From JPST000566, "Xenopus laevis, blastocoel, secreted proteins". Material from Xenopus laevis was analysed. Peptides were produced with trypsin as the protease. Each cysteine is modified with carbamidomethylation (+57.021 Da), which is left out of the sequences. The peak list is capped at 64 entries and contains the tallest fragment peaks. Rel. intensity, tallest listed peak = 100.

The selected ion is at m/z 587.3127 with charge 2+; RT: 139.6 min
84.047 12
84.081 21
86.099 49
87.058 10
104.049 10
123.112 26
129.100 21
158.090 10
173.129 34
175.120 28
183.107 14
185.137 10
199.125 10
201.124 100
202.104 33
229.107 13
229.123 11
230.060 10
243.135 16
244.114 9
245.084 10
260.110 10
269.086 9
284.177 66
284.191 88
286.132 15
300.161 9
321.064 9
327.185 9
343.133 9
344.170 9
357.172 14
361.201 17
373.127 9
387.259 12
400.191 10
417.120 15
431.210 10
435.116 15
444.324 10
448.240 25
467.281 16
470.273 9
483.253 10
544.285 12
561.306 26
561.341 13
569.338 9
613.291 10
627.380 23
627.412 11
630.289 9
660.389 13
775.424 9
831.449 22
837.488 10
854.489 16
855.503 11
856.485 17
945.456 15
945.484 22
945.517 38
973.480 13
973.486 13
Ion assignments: 175.120 is y1+, 361.201 is y2+, 448.240 is y3+, 561.306 is y4+, 660.389 is y5+, 831.449 is y7+, 945.484 is y8+, 229.123 is b2+, 400.191 is b4+, 613.291 is b6+, 158.090 is y1-NH3+, 344.170 is y2-NH3+, 431.210 is y3-NH3+, 544.285 is y4-NH3+, 201.124 is a2+, 86.099 is immonium L/I, 87.058 is immonium N
Likeliest peptide: DINGNVISWR
ID confidence: 0.90
Calculated monoisotopic mass: 1172.5938 Da | Error: +14.5 ppm | Cleavages seen: 8 of 9 | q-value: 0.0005 | Neutral mass: 1172.611 Da | Residues the ladder does not order: D1-I2